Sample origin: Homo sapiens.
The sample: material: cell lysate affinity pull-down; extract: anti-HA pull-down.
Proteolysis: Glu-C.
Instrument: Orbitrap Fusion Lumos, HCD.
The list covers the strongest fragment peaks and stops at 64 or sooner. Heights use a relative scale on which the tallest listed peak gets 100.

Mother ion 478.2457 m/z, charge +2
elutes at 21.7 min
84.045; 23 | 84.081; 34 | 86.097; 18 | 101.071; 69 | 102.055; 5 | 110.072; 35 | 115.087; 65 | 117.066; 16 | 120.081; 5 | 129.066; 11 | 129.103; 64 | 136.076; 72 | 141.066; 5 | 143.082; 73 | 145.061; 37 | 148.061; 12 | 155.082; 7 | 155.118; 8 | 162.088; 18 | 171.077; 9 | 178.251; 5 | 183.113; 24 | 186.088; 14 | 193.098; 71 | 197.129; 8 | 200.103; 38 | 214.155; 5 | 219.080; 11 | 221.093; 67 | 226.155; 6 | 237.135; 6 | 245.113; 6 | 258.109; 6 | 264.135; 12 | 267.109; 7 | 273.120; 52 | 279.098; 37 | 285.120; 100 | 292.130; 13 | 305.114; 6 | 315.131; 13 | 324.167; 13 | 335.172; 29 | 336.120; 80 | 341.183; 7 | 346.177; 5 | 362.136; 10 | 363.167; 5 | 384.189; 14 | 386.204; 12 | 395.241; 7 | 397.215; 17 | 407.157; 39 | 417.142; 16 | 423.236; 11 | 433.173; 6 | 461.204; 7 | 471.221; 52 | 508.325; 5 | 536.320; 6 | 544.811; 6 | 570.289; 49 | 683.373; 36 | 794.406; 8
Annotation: 84.045: E-H2O immonium; 86.097: L/I immonium; 101.071: Q immonium; 102.055: E immonium; 110.072: H immonium; 117.066: a2+; 145.061: b2+; 148.061: y1+; 267.109: y2-H2O+; 273.120: b3+; 285.120: y2+; 324.167: internal SVH; 384.189: y3+; 386.204: b4+; 397.215: y7-H2O++; 423.236: internal VSVH; 471.221: y4+; 570.289: y5+; 683.373: y6+; 794.406: y7-NH3+
Peptide candidates:
- SGQLVSVHE - 99%
PTMs: none
Chemical formula: C40H66N12O15
Monoisotopic mass: 954.4771 Da
Precursor error: -0.2 ppm
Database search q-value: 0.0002
Protein's organism: Homo sapiens
Precursor neutral mass: 954.477 Da
Residues whose order the peaks leave open: S1-G2